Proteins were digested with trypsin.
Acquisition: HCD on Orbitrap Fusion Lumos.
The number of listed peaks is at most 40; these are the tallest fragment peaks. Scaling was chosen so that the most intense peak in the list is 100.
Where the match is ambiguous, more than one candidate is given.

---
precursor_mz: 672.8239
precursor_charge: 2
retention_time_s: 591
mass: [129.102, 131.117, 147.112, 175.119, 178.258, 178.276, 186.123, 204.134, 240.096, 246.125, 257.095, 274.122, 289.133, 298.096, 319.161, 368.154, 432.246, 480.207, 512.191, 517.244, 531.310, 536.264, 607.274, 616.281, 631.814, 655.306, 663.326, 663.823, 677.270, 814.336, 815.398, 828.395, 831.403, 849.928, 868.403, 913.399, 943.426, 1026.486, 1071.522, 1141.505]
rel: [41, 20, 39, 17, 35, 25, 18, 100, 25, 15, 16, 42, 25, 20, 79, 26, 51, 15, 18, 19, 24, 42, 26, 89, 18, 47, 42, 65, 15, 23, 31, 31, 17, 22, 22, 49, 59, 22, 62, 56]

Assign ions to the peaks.
147.112 = y1, 204.134 = y2, 319.161 = y3, 432.246 = y4, 531.310 = y5, 828.395 = y7, 943.426 = y8, 1071.522 = y9, 536.264 = y9²⁺, 616.281 = y10²⁺, 274.122 = b2, 517.244 = b4, 677.270 = b5, 814.336 = b6, 913.399 = b7, 1026.486 = b8, 1141.505 = b9, 129.102 = y1-H2O, 186.123 = y2-H2O, 607.274 = y10-H2O²⁺, 246.125 = a2, 663.823 = precursor-H2O²⁺, 289.133 = int. C(cam)K, 298.096 = int. C(cam)H, 512.191 = int. DC(cam)HV

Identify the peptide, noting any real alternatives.
LC(cam)KDC(cam)HVIDGK, probability 0.99

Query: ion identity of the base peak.
What appears at m/z 204.134 is y2, namely the last 2 residues (GK), charge 1+.

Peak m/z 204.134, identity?
m/z 204.134: y2, the last 2 residues (GK), charge 1+.

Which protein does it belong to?
Tubulin polymerization-promoting protein (Tppp, Q7TQD2), residues 78 to 88.